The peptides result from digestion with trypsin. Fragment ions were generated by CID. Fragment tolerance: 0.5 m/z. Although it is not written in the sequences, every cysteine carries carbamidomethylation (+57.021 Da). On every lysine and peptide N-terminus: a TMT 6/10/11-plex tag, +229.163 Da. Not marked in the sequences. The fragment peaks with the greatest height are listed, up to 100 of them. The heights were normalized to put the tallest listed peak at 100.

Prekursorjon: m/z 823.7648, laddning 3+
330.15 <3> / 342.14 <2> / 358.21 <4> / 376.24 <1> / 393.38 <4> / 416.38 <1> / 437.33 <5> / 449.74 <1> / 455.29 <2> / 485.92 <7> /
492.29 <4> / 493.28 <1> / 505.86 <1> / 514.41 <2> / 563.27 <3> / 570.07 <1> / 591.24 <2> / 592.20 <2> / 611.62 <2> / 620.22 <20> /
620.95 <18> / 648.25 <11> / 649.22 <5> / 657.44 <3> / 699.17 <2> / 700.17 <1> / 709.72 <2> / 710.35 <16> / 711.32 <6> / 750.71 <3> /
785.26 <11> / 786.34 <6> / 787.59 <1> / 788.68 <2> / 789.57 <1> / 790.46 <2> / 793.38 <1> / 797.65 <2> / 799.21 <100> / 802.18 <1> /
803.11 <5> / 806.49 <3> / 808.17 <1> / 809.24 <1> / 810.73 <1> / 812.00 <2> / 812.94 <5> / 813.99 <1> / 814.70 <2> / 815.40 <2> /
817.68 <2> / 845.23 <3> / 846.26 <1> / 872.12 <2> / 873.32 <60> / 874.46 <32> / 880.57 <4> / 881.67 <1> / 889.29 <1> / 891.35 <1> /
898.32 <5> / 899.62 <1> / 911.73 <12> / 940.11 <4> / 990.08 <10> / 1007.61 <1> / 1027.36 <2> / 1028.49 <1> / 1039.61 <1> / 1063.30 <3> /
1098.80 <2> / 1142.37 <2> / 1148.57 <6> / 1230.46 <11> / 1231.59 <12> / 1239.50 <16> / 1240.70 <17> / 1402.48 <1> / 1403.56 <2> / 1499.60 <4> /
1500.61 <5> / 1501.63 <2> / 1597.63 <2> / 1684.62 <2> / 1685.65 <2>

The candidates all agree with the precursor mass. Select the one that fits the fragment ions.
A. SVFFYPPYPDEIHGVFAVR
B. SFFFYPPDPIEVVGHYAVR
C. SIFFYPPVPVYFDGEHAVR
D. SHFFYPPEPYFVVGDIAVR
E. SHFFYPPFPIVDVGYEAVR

Candidate A. Number of matched b and y ions: 28 for A, 8 for B, 5 for C, 5 for D and 6 for E.

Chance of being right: 0.99
Peaks accounted for:
y4 492.29
y4 13C 493.28
b3 563.27
y11++ 620.22
y6 648.25
y6 13C 649.22
b4 710.35
b4 13C 711.32
y13++ 750.71
y7 785.26
y14++ 799.21
b5 873.32
b5 13C 874.46
y8 898.32
b13++ 911.73
b14++ 940.11
y10 1142.37
b8 1230.46
y11 1239.50
y13 1499.60